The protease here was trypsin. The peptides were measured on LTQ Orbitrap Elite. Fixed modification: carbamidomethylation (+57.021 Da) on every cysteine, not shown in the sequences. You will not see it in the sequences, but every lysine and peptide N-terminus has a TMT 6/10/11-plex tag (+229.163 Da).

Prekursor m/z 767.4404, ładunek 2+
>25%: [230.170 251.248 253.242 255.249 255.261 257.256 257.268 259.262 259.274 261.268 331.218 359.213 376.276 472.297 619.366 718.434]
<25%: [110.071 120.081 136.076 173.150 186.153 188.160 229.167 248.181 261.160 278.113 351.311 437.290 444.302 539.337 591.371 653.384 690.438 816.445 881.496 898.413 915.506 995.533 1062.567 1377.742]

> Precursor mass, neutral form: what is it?
1532.866 Da, found by subtracting 1.00728 from the m/z and multiplying the difference by 2.

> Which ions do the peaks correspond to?
376.276 y1 +K; 539.337 y2 +Y; 653.384 y3 +N; 816.445 y4 +Y; 915.506 y5 +V; 359.213 b1 +E; 472.297 b2 +I; 619.366 b3 +F; 718.434 b4 +V; 881.496 b5 +Y; 995.533 b6 +N; 331.218 a1; 444.302 a2; 591.371 a3; 690.438 a4; 120.081 imm F; 136.076 imm Y; 230.170 whole tag

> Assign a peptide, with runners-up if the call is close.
{"EIFVYNYK": "secure"}

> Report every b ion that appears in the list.
b1, b2, b3, b4, b5 and b6.

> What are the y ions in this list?
y1, y2, y3, y4 and y5.